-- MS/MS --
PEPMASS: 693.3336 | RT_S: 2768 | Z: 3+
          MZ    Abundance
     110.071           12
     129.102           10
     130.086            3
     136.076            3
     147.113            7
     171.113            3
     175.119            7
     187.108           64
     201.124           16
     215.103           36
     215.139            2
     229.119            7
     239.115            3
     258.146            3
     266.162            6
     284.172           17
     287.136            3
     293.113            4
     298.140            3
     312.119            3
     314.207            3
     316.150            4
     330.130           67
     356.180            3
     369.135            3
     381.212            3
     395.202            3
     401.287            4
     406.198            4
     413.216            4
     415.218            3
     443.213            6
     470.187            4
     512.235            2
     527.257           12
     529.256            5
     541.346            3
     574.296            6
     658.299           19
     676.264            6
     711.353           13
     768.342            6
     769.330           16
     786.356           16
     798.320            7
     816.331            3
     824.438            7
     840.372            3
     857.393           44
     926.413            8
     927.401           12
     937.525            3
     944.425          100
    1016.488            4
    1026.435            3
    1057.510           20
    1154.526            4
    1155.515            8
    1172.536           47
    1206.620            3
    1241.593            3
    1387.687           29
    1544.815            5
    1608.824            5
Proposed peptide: AC(cam)HTPIQEGM(ox)IIHTNSPR
Posterior probability: 90%
Modified residues: carbamidomethylation on C2 and oxidation on M10
Chemical formula: C86H140N28O28S2
Theoretical neutral mass: 2076.9833 Da
Precursor error: -2.1 ppm
Cleavages seen: 7 of 17
Residues the ladder does not order: A1-H3, P5-M10, T14-P17
What each peak is: y1+ at 175.119; y5+ at 574.296; y6+ at 711.353; y6++ at 356.180; y7+ at 824.438; y8+ at 937.525; y14+ at 1608.824; b3+ at 369.135; b4+ at 470.187; y11-CH4SO+ at 1206.620; y14-CH4SO+ at 1544.815; imm(H) at 110.071
Likely co-fragmented peptide: DVDLSAQMNEHK [z=2] - y1+ at 147.113; b2+ at 215.103; y2+ at 284.172; b3+ at 330.130; y3+ at 413.216; b4+ at 443.213; y4+ at 527.257; y5+ at 658.299; y6+ at 786.356; y7+ at 857.393; y8+ at 944.425; y9+ at 1057.510; y10+ at 1172.536

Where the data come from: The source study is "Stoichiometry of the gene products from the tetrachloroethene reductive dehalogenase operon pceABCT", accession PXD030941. Proteins were subjected to digestion with trypsin. The mass spectrometer used for acquisition was Orbitrap Exploris 480.